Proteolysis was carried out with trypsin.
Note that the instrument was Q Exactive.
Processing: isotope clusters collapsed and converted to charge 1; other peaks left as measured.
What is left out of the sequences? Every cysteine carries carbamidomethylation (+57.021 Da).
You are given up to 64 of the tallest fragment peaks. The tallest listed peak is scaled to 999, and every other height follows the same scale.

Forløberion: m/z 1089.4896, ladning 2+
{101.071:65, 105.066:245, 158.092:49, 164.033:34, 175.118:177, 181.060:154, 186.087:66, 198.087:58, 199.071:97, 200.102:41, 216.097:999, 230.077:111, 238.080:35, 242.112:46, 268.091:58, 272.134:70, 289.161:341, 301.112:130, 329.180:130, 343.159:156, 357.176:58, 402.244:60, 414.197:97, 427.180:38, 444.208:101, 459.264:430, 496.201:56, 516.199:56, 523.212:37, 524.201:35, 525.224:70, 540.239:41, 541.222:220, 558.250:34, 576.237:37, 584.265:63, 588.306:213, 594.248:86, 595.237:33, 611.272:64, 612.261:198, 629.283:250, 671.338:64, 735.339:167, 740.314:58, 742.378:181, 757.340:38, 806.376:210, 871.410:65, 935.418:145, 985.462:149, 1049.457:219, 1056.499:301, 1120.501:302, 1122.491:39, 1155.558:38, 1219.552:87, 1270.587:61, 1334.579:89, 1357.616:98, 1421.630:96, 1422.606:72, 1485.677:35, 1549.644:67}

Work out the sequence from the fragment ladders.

Neutral mass 2176.965 Da (precursor m/z 1089.4896, 2+).

The y series goes from the C-terminus, and its starting value is water plus a proton (19.018):
y1 175.118: +156.100 = R
y2 289.161: +114.043 = N
y3 402.244: +113.083 = L/I
y4 459.264: +57.020 = G
y5 588.306: +129.042 = E
y6 735.339: +147.033 = M(+15.99)
y7 806.376: +71.037 = A
y8 935.418: +129.042 = E
y9 1049.457: +114.039 = N
y10 1120.501: +71.044 = A
y11 1219.552: +99.051 = V
y12 1334.579: +115.027 = D
y13 1421.630: +87.051 = S
Final y -> MH+: 756.34 = residues left unassigned

b ions read from the N-terminal end; the starting point is a proton (1.007):
b2 216.097: +215.090 = a mass that would fit N + T, or Q + S
b3 329.180: +113.083 = L/I
b4 444.208: +115.028 = D
b5 558.250: +114.042 = N
b6 629.283: +71.033 = A
b7 757.340: +128.057 = Q

Sequence with mass gaps: [gap 215.090]LDNAQSDVANEAM[+15.9949]EGLNR. Each L may be isoleucine.

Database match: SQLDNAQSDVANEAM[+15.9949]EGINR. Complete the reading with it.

The gap of 215.090 is SQ, calculated 215.091.
The whole peptide comes to 2176.965 Da, against 2176.965 measured.

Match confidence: high
Fragment annotation:
175.118  y1
289.161  y2
402.244  y3
459.264  y4
588.306  y5
735.339  y6
806.376  y7
935.418  y8
1049.457  y9
1120.501  y10
1219.552  y11
1334.579  y12
1421.630  y13
216.097  b2
329.180  b3
444.208  b4
558.250  b5
629.283  b6
757.340  b7
158.092  y1-NH3
272.134  y2-NH3
742.378  y7-CH4SO
985.462  y9-CH4SO
1056.499  y10-CH4SO
1270.587  y12-CH4SO
1485.677  y14-CH4SO
198.087  b2-H2O
199.071  b2-NH3
427.180  b4-NH3
540.239  b5-H2O
541.222  b5-NH3
611.272  b6-H2O
612.261  b6-NH3
740.314  b7-NH3
186.087  internal NA
200.102  internal AQ
230.077  internal DN
301.112  internal DNA
343.159  internal LDN
357.176  internal QLD
414.197  internal LDNA
101.071  immonium Q